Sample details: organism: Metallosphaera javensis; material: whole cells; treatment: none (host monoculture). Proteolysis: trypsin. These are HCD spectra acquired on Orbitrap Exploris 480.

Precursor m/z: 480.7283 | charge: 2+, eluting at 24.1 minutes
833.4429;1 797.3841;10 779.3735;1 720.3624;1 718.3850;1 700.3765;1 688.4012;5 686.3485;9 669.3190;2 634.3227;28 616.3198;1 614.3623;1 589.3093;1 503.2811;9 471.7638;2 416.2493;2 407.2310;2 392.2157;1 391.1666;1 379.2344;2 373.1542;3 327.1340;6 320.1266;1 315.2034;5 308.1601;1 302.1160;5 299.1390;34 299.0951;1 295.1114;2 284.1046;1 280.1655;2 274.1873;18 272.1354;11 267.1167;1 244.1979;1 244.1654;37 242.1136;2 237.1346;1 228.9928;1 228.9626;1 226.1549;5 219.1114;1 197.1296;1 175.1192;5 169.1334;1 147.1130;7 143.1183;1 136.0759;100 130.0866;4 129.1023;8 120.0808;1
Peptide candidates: {"YYMSTAPK": "very high"}
Mods: none | Calculated monoisotopic mass: 959.4423 Da | Matched intensity: 76% | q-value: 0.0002 | Neutral mass: 959.442 Da | Stretches of unproven order: none
Peak assignments: 129.1023 [y1-H2O], 130.0866 [y1-NH3], 136.0759 [immonium Y], 147.1130 [y1], 226.1549 [y2-H2O], 244.1654 [y2], 267.1167 [internal-YM-CO], 295.1114 [internal-YM], 299.1390 [a2], 302.1160 [internal-MST-H2O], 315.2034 [y3], 320.1266 [internal-MST], 327.1340 [b2], 391.1666 [internal-MSTA], 416.2493 [y4], 503.2811 [y5], 616.3198 [y6-H2O], 634.3227 [y6], 779.3735 [y7-H2O], 797.3841 [y7]